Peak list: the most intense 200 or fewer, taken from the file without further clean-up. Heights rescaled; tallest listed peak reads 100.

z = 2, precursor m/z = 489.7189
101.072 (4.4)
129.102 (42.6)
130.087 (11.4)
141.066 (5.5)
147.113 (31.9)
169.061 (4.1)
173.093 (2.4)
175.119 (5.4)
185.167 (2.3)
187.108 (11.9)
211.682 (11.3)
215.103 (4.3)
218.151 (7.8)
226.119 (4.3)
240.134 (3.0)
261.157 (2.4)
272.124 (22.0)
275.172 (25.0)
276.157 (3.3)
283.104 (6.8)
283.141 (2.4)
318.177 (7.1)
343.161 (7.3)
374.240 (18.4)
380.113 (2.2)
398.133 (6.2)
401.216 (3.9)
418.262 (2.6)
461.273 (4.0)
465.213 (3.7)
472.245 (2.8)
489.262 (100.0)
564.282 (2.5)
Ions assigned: 147.113 [y1], 261.157 [y2], 318.177 [y3], 465.213 [y4], 564.282 [y5], 129.102 [y1-H2O], 130.087 [y1-NH3], 401.216 [y4-CH4SO], 169.061 [b2-NH3], 283.104 [b3-NH3], 398.133 [b4-NH3], 101.072 [a1]
Call: QGNDVM[Oxidation]GNK
Conf.: 99%
Molecular formula: C37H63N13O16S; Calculated monoisotopic mass: 977.4236 Da; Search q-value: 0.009; Taxon: Bacillus subtilis

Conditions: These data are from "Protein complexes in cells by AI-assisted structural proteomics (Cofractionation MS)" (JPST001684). Species sampled: Bacillus subtilis subsp. subtilis str. 168. Experimental condition: strain: 168. The proteins were cleaved with trypsin. Spectra from Q Exactive.